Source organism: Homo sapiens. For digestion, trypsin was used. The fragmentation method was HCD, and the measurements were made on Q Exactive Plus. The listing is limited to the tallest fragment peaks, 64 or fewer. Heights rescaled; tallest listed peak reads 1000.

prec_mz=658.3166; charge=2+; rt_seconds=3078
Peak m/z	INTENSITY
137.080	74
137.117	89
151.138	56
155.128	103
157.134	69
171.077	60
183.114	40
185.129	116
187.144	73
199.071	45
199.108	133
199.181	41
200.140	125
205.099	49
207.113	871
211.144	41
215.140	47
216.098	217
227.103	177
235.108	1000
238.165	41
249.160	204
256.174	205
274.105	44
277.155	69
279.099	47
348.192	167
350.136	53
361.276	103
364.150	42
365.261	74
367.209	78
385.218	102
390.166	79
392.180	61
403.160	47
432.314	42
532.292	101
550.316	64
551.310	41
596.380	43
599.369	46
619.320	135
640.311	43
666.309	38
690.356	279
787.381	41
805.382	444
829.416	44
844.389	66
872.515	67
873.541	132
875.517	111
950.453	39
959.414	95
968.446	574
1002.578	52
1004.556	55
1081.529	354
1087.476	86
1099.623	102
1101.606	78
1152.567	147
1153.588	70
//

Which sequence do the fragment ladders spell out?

The precursor appears at m/z 658.3166 with charge 2+; its neutral mass is 1314.619 Da.

Starting from water plus a proton (19.018), the y series reads from the C-terminus:
y1 155.128: +136.110 = K(+8.01)
y2 256.174: +101.046 = T
y3 385.218: +129.044 = E
y5 619.320: +234.102 = a gap that fits A + Y, or F + S, or H + P (order open)
y6 690.356: +71.036 = A
y7 805.382: +115.026 = D
y8 968.446: +163.064 = Y
y9 1081.529: +113.083 = L/I
y10 1152.567: +71.038 = A
From the last y ion to the intact peptide (MH+): 163.06 = Y

In the b series, reading runs from the N-terminus and begins at a proton (1.007):
b2 235.108: +234.101 = a gap that fits A + Y, or F + S, or H + P (order open)
b3 348.192: +113.084 = L/I

That gives YALYDA(234.102 Da)ETK[Label:13C(6)15N(2)]; these steps do not settle the rest. L is written for L/I.

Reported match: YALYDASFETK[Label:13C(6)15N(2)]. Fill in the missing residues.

234.102 Da is SF, whose residues add up to 234.100.
Its calculated mass is 1314.622 Da, and the precursor gives 1314.619.

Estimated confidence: almost certain
Peak identities: 155.128 [y(1) +K[Label:13C(6)15N(2)]] | 256.174 [y(2) +T] | 385.218 [y(3) +E] | 619.320 [y(5) +SF] | 690.356 [y(6) +A] | 805.382 [y(7) +D] | 968.446 [y(8) +Y] | 1081.529 [y(9) +L] | 1152.567 [y(10) +A] | 235.108 [b(2) +YA] | 348.192 [b(3) +L] | 137.117 [y(1)-H2O] | 238.165 [y(2)-H2O] | 367.209 [y(3)-H2O] | 207.113 [a(2)] | 157.134 [int. AL-CO] | 185.129 [int. AL] | 249.160 [int. LY-CO] | 274.105 [int. DAS] | 277.155 [int. LY] | 279.099 [int. YD] | 350.136 [int. YDA] | 364.150 [int. SFE] | 392.180 [int. LYD]